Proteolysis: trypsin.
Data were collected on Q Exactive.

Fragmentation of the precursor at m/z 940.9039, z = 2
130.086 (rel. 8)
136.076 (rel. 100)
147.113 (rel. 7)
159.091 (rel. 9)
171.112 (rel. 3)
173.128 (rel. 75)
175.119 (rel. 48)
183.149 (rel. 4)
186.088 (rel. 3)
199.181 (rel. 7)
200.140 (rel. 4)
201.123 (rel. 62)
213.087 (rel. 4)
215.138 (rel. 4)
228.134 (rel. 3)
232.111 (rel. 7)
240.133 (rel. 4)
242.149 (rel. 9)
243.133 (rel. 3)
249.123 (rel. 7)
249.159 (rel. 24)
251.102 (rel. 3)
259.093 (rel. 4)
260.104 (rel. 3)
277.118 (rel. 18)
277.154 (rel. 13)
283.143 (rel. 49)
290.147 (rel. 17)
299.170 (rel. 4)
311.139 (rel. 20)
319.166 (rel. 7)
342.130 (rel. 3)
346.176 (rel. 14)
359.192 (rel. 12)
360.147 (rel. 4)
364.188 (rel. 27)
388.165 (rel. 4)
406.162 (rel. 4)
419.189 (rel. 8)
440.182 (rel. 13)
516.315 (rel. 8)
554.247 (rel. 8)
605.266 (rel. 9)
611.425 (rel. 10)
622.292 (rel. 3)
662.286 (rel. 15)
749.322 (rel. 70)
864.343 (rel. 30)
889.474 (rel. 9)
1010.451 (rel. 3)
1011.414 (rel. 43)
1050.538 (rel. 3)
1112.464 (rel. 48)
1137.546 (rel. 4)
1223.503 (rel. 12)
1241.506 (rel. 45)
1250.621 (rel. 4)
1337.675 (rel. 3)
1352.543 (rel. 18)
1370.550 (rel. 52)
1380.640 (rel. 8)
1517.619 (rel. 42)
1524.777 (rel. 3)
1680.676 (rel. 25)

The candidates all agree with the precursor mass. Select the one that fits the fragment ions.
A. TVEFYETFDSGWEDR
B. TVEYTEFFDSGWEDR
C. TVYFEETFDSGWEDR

C
b and y ions matched to peaks: 12 for A, 10 for B and 15 for C.

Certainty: near certain
What each peak is: imm. Y 136.076, imm. W 159.091, a_2 173.128, y_1 175.119, b_2 201.123, internal TF 249.123, internal EE 259.093, internal FE 277.118, internal YF-CO 283.143, y_2 290.147, internal YF 311.139, b_3-H2O 346.176, b_3 364.188, internal FEE 406.162, y_3 419.189, internal YFE 440.182, y_4 605.266, b_5-H2O 622.292, y_5 662.286, y_6 749.322, y_7 864.343, y_8 1011.414, y_9 1112.464, y_10-H2O 1223.503, y_10 1241.506, y_11-H2O 1352.543, y_11 1370.550, y_12 1517.619, y_13 1680.676